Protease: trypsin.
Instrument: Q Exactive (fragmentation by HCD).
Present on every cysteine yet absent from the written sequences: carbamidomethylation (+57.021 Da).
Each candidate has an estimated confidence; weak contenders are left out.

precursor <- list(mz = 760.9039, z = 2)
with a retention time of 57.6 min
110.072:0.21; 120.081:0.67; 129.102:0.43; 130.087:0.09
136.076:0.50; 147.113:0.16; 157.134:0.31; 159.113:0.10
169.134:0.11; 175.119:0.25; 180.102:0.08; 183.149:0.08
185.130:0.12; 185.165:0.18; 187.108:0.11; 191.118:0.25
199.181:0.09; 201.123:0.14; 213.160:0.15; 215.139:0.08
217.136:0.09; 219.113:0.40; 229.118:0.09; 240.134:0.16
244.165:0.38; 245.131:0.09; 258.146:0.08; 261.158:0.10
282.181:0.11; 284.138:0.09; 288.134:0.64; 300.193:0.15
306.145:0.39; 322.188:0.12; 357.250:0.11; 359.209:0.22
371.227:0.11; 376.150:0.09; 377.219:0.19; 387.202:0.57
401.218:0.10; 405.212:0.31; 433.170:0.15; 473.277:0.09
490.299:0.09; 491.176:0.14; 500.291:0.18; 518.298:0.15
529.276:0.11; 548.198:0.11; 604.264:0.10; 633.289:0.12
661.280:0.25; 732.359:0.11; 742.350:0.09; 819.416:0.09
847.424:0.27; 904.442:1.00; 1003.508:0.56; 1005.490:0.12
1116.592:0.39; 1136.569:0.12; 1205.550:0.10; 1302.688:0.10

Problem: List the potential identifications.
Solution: FASVIVGPYDDIPK (confident, 99%)

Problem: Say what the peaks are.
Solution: y1 = 147.113, y2 = 244.165, y3 = 357.250, y7 = 847.424, y8 = 904.442, y9 = 1003.508, y10 = 1116.592, y12 = 1302.688, b2 = 219.113, b3 = 306.145, b4 = 405.212, b5 = 518.298, y1-H2O = 129.102, y1-NH3 = 130.087, y6-H2O = 732.359, b3-H2O = 288.134, b4-H2O = 387.202, b5-H2O = 500.291, a2 = 191.118, a4 = 377.219, a5 = 490.299, internal SV-CO = 159.113, internal VI-CO = 185.165, internal SV = 187.108, internal DI-CO = 201.123, internal VI = 213.160, internal DI = 229.118, internal ASV-H2O = 240.134, internal ASV = 258.146, internal SVI-H2O = 282.181, internal SVI = 300.193, internal ASVI = 371.227, internal PYD = 376.150, internal GPYD = 433.170, internal PYDD = 491.176, internal PYDDI = 604.264, immonium F = 120.081, immonium Y = 136.076

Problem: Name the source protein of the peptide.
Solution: Fumarylacetoacetase-like C-terminal domain-containing protein (PSYICH_LOCUS242, A0A9P0CI36), residues 121 to 134.

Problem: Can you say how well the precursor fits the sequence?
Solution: The expected m/z is 760.9034, making the error +0.7 ppm.